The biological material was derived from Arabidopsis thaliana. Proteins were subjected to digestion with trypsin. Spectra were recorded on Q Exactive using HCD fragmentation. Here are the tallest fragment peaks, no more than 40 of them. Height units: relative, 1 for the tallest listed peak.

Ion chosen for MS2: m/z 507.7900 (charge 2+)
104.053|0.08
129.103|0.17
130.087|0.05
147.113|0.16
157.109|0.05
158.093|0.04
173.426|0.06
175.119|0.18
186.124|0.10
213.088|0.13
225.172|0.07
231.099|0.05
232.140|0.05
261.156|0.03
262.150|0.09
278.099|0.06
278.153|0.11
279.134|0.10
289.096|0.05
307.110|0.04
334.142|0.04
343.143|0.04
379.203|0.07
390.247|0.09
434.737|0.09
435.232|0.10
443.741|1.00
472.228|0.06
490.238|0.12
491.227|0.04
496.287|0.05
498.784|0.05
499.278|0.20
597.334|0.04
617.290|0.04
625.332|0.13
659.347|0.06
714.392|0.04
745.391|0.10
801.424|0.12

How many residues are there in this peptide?
Its length is 8 residues.

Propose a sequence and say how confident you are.
RIPEESRK [secure, 98%]

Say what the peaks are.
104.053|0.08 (n/a)
129.103|0.17 (y1-H2O)
130.087|0.05 (y1-NH3)
147.113|0.16 (y1)
157.109|0.05 (n/a)
158.093|0.04 (n/a)
173.426|0.06 (n/a)
175.119|0.18 (n/a)
186.124|0.10 (n/a)
213.088|0.13 (n/a)
225.172|0.07 (n/a)
231.099|0.05 (n/a)
232.140|0.05 (n/a)
261.156|0.03 (n/a)
262.150|0.09 (n/a)
278.099|0.06 (n/a)
278.153|0.11 (n/a)
279.134|0.10 (n/a)
289.096|0.05 (n/a)
307.110|0.04 (n/a)
334.142|0.04 (n/a)
343.143|0.04 (n/a)
379.203|0.07 (n/a)
390.247|0.09 (y3)
434.737|0.09 (b7++)
435.232|0.10 (n/a)
443.741|1.00 (n/a)
472.228|0.06 (n/a)
490.238|0.12 (n/a)
491.227|0.04 (n/a)
496.287|0.05 (b4)
498.784|0.05 (prec-H2O++)
499.278|0.20 (prec-NH3++)
597.334|0.04 (a5)
617.290|0.04 (n/a)
625.332|0.13 (b5)
659.347|0.06 (n/a)
714.392|0.04 (n/a)
745.391|0.10 (y6)
801.424|0.12 (n/a)

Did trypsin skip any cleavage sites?
2 missed: after R1 and R7.

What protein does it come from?
DNA-directed RNA polymerase V subunit 1 (NRPE1, Q5D869), residues 186 to 193 (not unique: other genes encoding it, 5).

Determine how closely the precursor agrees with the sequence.
That is an error of +3.6 ppm, since the calculated m/z is 507.7882.